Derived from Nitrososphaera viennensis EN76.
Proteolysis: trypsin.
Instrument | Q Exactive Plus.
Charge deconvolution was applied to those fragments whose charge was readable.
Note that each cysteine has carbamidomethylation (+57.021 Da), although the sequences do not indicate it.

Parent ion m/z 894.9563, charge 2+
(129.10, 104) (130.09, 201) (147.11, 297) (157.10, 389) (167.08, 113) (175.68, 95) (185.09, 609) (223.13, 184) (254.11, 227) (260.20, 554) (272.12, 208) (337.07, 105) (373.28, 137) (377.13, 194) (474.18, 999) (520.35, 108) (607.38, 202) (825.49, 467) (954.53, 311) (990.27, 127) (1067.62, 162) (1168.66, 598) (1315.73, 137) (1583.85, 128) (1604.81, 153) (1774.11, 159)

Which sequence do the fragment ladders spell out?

The precursor ion at m/z 894.9563 carries charge 2+, so its neutral mass is 1787.898 Da.

y ions, from the C-terminus, starting at water plus a proton (19.018):
y1 147.11: +128.09 = K
y2 260.20: +113.09 = L/I
y3 373.28: +113.08 = L/I
y4 520.35: +147.07 = F
y5 607.38: +87.03 = S
y7 825.49: +218.11 = a gap (could be A + F, in either order)
y8 954.53: +129.04 = E
y9 1067.62: +113.09 = L/I
y10 1168.66: +101.04 = T
y11 1315.73: +147.07 = F
y? 1604.81: +289.08 = a gap (could be C(+57.02) + E, in either order)
Gap between the last y ion and the whole peptide (MH+): 184.10 = a gap (could be P + S, in either order)

b ions: N-terminus first, starting mass one proton (1.007):
b2 185.09: +184.08 = a gap (could be P + S, in either order)
b3 272.12: +87.03 = S
b5 474.18: +202.06 = a gap (could be A + M, or D + S, in either order)

Together the steps give [gap 184.08]S[gap 202.06]FTLE[gap 218.11]SFLLK, with each open stretch written as its mass. I and L are not distinguished.

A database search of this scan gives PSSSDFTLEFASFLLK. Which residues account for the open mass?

- PS: calculated 184.085, observed 184.08
- SD: calculated 202.059, observed 202.06
- FA: calculated 218.106, observed 218.11
Its calculated mass is 1787.898 Da, and the precursor gives 1787.898.

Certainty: 99%
Annotation:
474.18 b5
185.09 b2
1168.66 y10
260.20 y2
825.49 y7
157.10 a2
954.53 y8
147.11 y1
254.11 b3-18
272.12 b3
607.38 y5
130.09 y1-17
377.13 internal-SSSD
1067.62 y9
1604.81 y14
373.28 y3
1315.73 y11
167.08 b2-18
520.35 y4
129.10 y1-18